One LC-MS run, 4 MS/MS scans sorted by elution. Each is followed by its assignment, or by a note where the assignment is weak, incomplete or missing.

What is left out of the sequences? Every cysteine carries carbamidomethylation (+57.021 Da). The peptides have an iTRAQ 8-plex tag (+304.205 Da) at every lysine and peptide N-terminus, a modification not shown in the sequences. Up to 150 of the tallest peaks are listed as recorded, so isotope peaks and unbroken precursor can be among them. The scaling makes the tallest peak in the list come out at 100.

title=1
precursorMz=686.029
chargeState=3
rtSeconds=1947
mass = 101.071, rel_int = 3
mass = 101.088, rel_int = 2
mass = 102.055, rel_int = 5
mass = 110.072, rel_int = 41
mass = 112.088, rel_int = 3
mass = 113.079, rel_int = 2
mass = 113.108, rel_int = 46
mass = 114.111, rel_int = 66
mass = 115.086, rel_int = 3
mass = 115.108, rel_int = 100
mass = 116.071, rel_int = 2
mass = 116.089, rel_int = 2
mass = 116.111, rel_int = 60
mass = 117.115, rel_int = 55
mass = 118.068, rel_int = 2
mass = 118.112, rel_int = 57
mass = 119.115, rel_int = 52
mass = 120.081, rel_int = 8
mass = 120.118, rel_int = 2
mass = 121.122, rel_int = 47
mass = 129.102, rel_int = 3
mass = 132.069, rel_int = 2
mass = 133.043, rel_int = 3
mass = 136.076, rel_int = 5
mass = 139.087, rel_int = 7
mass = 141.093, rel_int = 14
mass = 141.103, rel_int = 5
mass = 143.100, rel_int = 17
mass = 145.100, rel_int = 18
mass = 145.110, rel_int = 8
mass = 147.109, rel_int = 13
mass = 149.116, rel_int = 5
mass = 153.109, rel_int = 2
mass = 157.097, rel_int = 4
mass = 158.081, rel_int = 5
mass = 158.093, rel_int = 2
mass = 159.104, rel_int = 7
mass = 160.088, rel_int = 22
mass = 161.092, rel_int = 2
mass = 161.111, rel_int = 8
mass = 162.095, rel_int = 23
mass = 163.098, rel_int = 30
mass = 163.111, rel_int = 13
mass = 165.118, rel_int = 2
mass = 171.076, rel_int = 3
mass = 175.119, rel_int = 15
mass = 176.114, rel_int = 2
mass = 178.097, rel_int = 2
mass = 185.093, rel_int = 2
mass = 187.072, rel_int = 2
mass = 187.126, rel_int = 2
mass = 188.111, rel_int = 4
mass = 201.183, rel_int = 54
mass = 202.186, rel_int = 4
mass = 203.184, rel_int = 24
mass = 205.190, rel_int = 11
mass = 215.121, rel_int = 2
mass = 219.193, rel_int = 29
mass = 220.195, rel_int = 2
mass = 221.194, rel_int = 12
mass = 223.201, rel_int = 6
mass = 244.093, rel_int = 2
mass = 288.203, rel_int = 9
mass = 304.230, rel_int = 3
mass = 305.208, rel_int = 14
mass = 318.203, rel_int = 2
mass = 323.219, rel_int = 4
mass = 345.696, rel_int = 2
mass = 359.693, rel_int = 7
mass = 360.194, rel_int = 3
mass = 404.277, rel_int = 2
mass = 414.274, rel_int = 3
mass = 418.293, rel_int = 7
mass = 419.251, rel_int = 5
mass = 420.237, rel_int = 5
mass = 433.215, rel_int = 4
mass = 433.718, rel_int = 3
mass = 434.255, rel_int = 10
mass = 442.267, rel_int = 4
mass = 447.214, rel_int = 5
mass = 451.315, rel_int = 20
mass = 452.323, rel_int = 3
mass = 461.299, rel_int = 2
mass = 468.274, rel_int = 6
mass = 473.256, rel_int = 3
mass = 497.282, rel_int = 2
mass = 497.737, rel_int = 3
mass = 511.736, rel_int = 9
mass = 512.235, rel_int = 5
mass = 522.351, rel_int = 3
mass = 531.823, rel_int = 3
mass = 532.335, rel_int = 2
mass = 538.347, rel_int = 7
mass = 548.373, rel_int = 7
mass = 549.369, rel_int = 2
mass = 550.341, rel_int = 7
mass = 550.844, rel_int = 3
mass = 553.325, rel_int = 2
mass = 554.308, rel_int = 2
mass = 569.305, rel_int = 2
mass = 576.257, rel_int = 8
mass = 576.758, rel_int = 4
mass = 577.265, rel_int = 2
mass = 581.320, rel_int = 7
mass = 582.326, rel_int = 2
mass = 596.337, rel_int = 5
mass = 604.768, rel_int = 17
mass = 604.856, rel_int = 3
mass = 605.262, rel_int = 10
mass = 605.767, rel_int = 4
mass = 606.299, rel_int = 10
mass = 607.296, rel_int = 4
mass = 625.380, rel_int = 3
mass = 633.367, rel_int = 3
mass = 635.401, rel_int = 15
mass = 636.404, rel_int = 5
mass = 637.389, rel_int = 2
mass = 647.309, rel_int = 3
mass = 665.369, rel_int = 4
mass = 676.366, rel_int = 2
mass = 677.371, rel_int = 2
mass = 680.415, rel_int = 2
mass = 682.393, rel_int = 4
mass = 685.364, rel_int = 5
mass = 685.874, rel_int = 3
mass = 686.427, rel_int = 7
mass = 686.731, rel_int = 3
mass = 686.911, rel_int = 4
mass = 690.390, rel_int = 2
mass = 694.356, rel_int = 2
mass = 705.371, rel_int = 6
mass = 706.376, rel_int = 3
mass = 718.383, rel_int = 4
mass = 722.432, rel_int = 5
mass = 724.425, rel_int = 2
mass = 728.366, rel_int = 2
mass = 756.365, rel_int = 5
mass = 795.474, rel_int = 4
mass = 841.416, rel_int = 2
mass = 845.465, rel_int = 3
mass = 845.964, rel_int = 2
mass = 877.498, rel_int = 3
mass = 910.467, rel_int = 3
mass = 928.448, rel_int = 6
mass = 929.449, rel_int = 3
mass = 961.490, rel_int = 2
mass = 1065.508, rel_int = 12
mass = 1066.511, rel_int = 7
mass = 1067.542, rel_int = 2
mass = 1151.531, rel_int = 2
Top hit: YQCHEEGLVPSK picked at isotope +1
Match confidence: 99%
Formula: C76[13C]14H143N23[15N]2O27S; Intensity explained: 48%; Protein match: Laminin subunit beta-2 (LAMB2, P55268); Observed mass: 2055.065 Da (M+1 peak)
Peaks accounted for: 101.07 = imm(Q) | 102.06 = imm(E) | 110.07 = imm(H) | 113.11 = reporter ion | 114.11 = reporter ion | 115.11 = reporter ion | 116.11 = reporter ion | 117.12 = reporter ion | 118.11 = reporter ion | 119.12 = reporter ion | 120.12 = reporter ion | 121.12 = reporter ion | 133.04 = imm(C(cam)) | 136.08 = imm(Y) | 318.20 = y3++ | 447.21 = b4++ | 451.32 = y1 | 468.27 = b1 | 511.74 = b5++ | 512.24 = b5++ 13C | 538.35 = y2 | 576.26 = b6++ | 576.76 = b6++ 13C | 577.27 = b6++ 13C2 | 596.34 = b2 | 604.77 = b7++ | 635.40 = y3 | 636.40 = y3 13C | 728.37 = a3 | 756.37 = b3

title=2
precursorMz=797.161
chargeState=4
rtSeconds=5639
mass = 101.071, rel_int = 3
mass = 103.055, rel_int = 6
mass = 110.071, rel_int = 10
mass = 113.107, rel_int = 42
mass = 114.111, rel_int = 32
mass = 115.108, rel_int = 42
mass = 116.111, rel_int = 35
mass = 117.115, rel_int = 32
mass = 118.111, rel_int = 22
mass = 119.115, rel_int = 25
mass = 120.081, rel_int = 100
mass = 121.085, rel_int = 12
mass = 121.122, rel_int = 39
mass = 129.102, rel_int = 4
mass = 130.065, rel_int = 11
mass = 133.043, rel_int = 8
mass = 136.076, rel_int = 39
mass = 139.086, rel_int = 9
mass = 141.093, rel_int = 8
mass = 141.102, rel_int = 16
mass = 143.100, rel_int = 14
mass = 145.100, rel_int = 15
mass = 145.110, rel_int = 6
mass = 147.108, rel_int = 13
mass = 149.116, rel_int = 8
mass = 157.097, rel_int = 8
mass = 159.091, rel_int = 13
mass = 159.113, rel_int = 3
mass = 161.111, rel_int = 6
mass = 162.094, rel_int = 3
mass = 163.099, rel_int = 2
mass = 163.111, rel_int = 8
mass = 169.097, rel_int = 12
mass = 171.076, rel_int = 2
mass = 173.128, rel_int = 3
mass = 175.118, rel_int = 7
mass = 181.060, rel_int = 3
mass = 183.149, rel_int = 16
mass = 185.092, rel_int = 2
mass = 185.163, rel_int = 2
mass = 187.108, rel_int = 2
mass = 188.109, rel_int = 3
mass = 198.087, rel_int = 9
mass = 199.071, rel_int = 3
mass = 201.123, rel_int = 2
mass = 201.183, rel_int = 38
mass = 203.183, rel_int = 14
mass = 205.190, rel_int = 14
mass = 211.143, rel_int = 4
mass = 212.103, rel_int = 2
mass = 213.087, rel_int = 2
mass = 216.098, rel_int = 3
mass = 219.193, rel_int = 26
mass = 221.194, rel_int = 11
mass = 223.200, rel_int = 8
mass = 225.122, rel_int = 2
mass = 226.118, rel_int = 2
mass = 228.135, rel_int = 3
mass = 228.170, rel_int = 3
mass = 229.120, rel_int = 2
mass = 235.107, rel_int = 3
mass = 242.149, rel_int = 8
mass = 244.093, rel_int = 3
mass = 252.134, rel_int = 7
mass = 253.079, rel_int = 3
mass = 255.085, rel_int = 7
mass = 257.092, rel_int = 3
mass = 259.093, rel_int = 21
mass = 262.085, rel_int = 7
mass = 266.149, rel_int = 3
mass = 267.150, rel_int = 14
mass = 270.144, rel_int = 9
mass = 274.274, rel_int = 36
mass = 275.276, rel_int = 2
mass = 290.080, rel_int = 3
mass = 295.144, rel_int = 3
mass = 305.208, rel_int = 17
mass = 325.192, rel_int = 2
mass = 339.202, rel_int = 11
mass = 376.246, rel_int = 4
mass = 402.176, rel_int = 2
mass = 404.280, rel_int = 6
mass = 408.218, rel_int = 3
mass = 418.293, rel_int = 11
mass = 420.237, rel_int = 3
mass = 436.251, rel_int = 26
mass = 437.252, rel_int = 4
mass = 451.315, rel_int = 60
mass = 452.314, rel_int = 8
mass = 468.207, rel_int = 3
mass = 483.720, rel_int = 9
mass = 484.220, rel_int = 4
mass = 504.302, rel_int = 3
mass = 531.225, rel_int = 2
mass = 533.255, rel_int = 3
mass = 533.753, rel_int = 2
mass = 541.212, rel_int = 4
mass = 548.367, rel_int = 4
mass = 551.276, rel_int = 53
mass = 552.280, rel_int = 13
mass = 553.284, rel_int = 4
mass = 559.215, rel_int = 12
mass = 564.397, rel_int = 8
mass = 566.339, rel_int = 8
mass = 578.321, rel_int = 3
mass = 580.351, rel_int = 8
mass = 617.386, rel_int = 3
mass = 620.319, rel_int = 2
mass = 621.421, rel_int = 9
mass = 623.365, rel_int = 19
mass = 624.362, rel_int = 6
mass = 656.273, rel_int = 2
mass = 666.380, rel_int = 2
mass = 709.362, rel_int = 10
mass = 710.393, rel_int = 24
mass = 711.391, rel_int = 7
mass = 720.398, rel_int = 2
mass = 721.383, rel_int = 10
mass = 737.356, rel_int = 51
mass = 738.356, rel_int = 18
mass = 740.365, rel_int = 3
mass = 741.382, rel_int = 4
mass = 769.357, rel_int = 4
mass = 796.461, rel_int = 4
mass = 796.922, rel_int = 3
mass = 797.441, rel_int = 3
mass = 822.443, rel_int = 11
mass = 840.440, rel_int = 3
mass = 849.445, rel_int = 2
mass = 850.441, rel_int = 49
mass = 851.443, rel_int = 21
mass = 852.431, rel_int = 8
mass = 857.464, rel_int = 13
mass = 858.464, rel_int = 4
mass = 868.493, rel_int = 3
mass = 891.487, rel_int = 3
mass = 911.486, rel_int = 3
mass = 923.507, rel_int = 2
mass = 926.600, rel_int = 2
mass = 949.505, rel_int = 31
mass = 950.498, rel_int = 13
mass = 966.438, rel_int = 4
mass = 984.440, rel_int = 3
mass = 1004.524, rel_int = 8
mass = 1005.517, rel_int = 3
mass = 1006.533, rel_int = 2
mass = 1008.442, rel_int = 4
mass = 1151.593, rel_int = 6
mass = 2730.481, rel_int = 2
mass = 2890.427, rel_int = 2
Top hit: MDWLVPATCEPIQSVFFFSGDK picked at isotope +3
Match confidence: 98%
Formula: C133[13C]14H220N32[15N]2O40S2; Intensity explained: 50%; Protein match: Vitronectin (VTN, P04004); Observed mass: 3184.615 Da (M+3 peak)
Peaks accounted for: 101.07 = imm(Q) | 113.11 = reporter ion | 114.11 = reporter ion | 115.11 = reporter ion | 116.11 = reporter ion | 117.12 = reporter ion | 118.11 = reporter ion | 119.12 = reporter ion | 121.12 = reporter ion | 133.04 = imm(C(cam)) | 159.09 = imm(W) | 252.13 = PAT-H2O internal | 270.14 = PAT internal | 305.21 = cleaved tag | 339.20 = PIQ internal | 436.25 = b1 | 437.25 = b1 13C | 451.32 = y1 | 452.31 = y1 13C | 551.28 = b2 | 552.28 = b2 13C | 553.28 = b2 13C2 | 559.22 = PATCE internal | 566.34 = y2 | 623.37 = y3 | 709.36 = a3 | 710.39 = y4 | 711.39 = y4 13C | 737.36 = b3 | 738.36 = b3 13C | 822.44 = a4 | 840.44 = y5-NH3 | 850.44 = b4 | 851.44 = b4 13C | 857.46 = y5 | 858.46 = y5 13C | 949.51 = b5 | 1004.52 = y6 | 1151.59 = y7

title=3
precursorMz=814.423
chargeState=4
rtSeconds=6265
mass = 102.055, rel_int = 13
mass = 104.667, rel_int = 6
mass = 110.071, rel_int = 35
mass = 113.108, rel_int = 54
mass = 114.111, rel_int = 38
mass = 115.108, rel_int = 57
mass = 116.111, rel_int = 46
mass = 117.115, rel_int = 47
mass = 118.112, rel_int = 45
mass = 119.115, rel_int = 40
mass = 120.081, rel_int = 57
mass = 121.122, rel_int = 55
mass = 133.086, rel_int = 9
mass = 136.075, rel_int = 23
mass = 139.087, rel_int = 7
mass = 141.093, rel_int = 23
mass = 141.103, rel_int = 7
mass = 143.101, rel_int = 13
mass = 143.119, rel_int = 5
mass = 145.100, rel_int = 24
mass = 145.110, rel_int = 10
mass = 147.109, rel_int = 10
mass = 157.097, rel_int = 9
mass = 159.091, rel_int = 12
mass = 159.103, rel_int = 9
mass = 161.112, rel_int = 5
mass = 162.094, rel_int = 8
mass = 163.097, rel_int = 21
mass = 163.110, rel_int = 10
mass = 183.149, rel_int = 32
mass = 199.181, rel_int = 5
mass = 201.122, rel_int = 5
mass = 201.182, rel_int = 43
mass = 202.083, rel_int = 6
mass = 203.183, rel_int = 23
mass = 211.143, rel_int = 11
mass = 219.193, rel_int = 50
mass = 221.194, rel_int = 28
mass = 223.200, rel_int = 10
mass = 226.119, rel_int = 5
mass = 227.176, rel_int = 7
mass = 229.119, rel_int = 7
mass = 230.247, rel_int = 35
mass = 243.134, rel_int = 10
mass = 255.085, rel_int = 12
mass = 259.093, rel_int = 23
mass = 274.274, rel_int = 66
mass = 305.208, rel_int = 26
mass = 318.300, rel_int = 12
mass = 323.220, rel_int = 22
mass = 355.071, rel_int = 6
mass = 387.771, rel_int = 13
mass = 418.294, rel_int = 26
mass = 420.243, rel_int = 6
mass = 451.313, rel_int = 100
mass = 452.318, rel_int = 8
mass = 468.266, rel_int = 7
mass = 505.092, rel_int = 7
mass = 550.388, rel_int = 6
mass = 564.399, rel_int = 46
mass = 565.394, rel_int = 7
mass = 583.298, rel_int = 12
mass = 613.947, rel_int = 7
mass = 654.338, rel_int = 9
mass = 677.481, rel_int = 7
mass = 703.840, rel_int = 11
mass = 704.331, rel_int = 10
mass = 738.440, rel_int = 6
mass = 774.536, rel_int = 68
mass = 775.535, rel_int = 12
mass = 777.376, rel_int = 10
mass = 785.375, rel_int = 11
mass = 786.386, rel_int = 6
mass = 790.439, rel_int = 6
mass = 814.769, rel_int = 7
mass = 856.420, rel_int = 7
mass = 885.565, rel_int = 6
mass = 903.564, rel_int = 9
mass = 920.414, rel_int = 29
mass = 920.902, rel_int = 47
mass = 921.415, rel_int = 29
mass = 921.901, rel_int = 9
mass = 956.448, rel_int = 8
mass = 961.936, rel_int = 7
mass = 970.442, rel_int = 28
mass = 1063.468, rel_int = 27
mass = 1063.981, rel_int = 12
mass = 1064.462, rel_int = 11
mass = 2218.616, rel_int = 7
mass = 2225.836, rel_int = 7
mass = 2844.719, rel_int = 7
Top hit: YDAMALGNHEFDN[Deamidated]GVEGLIEPLLK
Match confidence: 75%
Other candidates: YDAMALGN[Deamidated]HEFDNGVEGLIEPLLK (prob. 15%)
Same sequence; the site is what is uncertain.
Protein match: 5'-nucleotidase (NT5E, P21589); Observed mass: 3253.663 Da
Peaks accounted for under the best match: 102.06 = imm(E) | 110.07 = imm(H) | 113.11 = reporter ion | 114.11 = reporter ion | 115.11 = reporter ion | 116.11 = reporter ion | 117.12 = reporter ion | 118.11 = reporter ion | 119.12 = reporter ion | 121.12 = reporter ion | 136.08 = imm(Y) | 387.77 = y4++ | 451.31 = y1 | 452.32 = y1 13C | 468.27 = b1 | 564.40 = y2 | 583.30 = b2 | 654.34 = b3 | 677.48 = y3 | 703.84 = b10++ | 774.54 = y4 | 775.54 = y4 13C | 777.38 = b11++ | 785.38 = b4 | 856.42 = b5 | 885.57 = y5-H2O | 903.56 = y5 | 920.90 = b14++ | 961.94 = b15-NH3++ | 970.44 = b15++ | 1063.47 = b17++

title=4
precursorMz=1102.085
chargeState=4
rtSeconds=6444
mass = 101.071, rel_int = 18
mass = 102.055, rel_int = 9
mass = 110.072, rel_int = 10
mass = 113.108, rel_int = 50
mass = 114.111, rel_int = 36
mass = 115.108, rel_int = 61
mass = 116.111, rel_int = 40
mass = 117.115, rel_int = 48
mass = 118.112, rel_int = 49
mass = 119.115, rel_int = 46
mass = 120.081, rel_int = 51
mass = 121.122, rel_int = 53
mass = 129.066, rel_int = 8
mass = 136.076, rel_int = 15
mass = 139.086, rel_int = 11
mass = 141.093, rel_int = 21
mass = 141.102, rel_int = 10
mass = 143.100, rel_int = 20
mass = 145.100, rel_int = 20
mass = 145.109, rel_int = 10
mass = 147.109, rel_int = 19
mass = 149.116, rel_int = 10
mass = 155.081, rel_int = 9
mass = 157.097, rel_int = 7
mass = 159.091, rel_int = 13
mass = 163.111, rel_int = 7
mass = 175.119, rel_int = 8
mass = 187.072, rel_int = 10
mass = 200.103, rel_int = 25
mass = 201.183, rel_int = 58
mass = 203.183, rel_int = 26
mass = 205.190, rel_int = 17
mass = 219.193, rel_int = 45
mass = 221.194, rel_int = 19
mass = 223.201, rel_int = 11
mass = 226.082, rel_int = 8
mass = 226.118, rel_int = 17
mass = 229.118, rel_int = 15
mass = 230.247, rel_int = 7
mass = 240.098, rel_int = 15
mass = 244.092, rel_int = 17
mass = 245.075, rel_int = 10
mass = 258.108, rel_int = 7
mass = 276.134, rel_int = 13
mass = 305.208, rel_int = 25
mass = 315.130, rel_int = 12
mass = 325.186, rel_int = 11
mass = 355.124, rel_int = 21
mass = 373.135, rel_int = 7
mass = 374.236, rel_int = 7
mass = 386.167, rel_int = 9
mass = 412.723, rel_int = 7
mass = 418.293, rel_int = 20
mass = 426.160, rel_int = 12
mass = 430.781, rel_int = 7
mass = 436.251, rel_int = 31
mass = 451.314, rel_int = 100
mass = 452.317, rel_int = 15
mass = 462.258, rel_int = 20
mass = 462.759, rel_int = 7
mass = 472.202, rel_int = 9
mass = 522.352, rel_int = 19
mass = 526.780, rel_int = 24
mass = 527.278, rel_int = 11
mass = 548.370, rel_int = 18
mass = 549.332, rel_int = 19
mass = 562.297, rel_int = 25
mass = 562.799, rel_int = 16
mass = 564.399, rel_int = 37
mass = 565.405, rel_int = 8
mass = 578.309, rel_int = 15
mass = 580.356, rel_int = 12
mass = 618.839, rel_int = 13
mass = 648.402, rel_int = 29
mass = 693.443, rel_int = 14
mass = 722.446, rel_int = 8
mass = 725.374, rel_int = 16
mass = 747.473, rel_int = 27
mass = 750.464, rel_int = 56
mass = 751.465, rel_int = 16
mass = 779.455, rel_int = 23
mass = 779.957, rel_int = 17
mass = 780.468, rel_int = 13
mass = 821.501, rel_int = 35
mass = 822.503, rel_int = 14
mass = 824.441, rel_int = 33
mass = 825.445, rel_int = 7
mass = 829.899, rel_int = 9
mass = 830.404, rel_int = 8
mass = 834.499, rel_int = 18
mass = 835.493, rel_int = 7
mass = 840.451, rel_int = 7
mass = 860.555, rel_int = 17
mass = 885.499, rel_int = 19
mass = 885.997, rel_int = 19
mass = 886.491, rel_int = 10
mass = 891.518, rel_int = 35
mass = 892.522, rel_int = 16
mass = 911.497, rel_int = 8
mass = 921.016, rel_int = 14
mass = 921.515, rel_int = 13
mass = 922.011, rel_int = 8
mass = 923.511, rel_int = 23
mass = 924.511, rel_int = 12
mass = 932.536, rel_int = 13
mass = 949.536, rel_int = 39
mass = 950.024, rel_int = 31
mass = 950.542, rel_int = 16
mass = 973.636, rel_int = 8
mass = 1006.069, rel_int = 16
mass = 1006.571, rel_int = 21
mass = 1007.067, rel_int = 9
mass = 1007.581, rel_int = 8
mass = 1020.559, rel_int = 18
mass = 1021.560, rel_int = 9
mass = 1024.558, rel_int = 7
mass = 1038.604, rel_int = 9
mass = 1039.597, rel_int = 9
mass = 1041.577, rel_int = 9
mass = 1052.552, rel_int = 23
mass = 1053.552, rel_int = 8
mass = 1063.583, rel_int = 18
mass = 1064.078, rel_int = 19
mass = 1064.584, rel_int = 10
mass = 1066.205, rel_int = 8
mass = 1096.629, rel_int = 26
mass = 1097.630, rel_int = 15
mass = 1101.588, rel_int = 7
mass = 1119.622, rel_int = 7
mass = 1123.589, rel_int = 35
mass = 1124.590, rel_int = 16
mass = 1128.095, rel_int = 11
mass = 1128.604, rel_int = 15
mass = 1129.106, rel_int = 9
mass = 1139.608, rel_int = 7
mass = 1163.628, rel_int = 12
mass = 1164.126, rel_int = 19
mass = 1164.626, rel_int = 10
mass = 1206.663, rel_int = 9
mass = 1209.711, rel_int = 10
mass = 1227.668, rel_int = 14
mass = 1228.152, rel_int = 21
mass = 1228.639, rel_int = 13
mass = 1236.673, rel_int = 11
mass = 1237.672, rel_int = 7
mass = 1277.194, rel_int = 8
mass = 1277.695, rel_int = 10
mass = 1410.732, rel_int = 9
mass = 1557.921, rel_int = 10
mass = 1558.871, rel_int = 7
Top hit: MLVVLLQANRDPDAGIDEAQVEQDAQALFQAGELK picked at isotope +1
Match confidence: 85%
Other candidates: MLVVLLQANRDPDAGIDEAQVEQDAQ[Deamidated]ALFQAGELK (prob. 5%); MLVVLLQANRDPDAGIDEAQVEQ[Deamidated]DAQALFQAGELK (prob. 5%)
The 1 Da shift has two readings: isotope or deamidation.
Formula: C178[13C]14H315N51[15N]2O62S; Intensity explained: 51%; Protein match: Annexin A5 (ANXA5, P08758); Observed mass: 4404.311 Da (M+1 peak)
Peaks accounted for under the best match: 101.07 = imm(Q) | 102.06 = imm(E) | 113.11 = reporter ion | 114.11 = reporter ion | 115.11 = reporter ion | 116.11 = reporter ion | 117.12 = reporter ion | 118.11 = reporter ion | 119.12 = reporter ion | 121.12 = reporter ion | 240.10 = AGE-H2O internal | 244.09 = DAG internal | 258.11 = AGE internal | 315.13 = QDA internal | 355.12 = EQD-H2O internal | 373.14 = EQD internal | 386.17 = DAQA internal | 436.25 = b1 | 451.31 = y1 | 452.32 = y1 13C | 472.20 = VEQD internal | 549.33 = b2 | 564.40 = y2 | 565.41 = y2 13C | 648.40 = b3 | 693.44 = y3 | 747.47 = b4 | 750.46 = y4 | 751.47 = y4 13C | 779.46 = b11++ | 779.96 = b11++ 13C | 821.50 = y5 | 822.50 = y5 13C | 860.56 = b5 | 885.50 = b13++ | 886.00 = b13++ 13C | 886.49 = b13++ 13C2 | 921.02 = b14++ | 921.52 = b14++ 13C | 922.01 = b14++ 13C2 | 932.54 = y6-NH3 | 949.54 = b15++ | 973.64 = b6 | 1006.07 = b16++ | 1006.57 = b16++ 13C | 1007.07 = b16++ 13C2 | 1063.58 = b17++ | 1064.08 = b17++ 13C | 1064.58 = b17++ 13C2 | 1096.63 = y7 | 1097.63 = y7 13C | 1128.10 = b18++ | 1128.60 = b18++ 13C | 1129.11 = b18++ 13C2 | 1163.63 = b19++ | 1164.13 = b19++ 13C | 1164.63 = b19++ 13C2 | 1209.71 = y8 | 1227.67 = b20++ | 1277.19 = b21++ | 1277.70 = b21++ 13C | 1557.92 = b11

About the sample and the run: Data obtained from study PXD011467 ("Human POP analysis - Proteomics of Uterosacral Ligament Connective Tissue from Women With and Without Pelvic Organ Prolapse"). Sample from Homo sapiens. Sample conditions: material: uterosacral ligament connective tissue. Digestion was done with trypsin. Analysis was carried out on Q Exactive.